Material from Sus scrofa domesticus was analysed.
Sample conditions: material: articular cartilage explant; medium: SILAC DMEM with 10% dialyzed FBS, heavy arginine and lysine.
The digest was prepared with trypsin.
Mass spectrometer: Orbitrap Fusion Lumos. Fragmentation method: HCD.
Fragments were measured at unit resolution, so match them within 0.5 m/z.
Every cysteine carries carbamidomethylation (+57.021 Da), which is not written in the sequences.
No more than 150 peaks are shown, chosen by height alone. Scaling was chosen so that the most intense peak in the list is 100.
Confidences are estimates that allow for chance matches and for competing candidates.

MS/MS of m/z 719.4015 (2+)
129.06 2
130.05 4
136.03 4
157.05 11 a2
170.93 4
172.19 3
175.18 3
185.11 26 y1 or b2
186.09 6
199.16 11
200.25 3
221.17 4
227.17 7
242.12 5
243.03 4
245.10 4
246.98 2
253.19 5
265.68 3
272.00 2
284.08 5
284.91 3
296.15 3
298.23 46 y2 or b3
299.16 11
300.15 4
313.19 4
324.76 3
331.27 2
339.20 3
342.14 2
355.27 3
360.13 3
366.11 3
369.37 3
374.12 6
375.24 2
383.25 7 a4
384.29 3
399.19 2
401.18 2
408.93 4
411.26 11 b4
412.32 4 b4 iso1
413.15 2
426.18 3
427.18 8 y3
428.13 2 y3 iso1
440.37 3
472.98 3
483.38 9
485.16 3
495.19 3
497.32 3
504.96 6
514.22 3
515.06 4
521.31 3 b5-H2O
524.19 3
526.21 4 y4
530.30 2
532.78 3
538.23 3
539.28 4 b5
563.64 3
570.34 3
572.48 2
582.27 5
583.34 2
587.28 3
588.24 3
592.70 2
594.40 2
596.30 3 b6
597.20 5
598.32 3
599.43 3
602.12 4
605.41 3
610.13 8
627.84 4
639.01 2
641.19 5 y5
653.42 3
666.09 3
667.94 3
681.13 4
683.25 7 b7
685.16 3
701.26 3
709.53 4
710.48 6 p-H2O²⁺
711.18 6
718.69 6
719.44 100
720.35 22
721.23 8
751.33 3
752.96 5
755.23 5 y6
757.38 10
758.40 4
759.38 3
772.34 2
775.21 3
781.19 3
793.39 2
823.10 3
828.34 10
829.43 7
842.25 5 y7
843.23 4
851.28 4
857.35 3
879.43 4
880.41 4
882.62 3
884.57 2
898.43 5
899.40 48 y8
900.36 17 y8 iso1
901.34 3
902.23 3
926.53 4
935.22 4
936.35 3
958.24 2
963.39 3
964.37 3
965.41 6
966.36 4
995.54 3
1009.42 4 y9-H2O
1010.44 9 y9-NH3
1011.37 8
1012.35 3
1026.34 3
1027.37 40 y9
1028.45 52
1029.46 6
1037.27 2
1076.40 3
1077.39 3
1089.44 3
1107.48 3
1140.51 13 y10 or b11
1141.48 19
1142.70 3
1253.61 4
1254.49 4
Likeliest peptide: ALLIQGSNDVEIR(+10.01)
Confidence in the match: 0.99
Formula: C55[13C]6H106N14[15N]4O21 | Theoretical neutral mass: 1436.7863 Da | Precursor error: +1.5 ppm | Bonds covered: 7 of 12 | Precursor neutral mass: 1436.788 Da | Order not shown by the fragments: A1-I4, E11-R13